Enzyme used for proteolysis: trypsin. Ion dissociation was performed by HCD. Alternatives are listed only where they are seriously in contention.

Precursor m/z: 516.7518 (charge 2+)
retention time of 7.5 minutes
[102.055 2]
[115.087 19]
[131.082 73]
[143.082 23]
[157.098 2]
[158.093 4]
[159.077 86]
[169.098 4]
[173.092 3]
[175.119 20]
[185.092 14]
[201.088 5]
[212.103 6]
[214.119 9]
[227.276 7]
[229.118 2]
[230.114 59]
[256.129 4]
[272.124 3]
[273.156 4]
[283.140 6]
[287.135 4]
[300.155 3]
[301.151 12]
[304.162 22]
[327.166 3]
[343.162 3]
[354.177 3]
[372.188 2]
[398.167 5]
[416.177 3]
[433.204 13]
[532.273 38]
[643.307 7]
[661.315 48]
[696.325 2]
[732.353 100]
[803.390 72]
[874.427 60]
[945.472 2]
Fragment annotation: 102.055 is immonium E; 115.087 is int(AA-CO); 131.082 is a2; 143.082 is int(AA); 158.093 is y1-NH3; 159.077 is b2; 173.092 is int(AE-CO); 175.119 is y1; 201.088 is int(AE); 212.103 is b3-H2O; 214.119 is int(AAA); 229.118 is int(EV); 230.114 is b3; 272.124 is int(AAE); 273.156 is a4; 283.140 is b4-H2O; 287.135 is y2-NH3; 300.155 is int(AEV); 301.151 is b4; 304.162 is y2; 343.162 is int(AAAE); 354.177 is b5-H2O; 372.188 is b5; 416.177 is y3-NH3; 433.204 is y3; 532.273 is y4; 643.307 is y5-H2O; 661.315 is y5; 732.353 is y6; 803.390 is y7; 874.427 is y8; 945.472 is y9
Best hit: SAAAAEVEER (99%)
Formula: C41H69N13O18 | Calculated monoisotopic mass: 1031.4884 Da | Measured neutral mass: 1031.489 Da | Residues the ladder does not order: none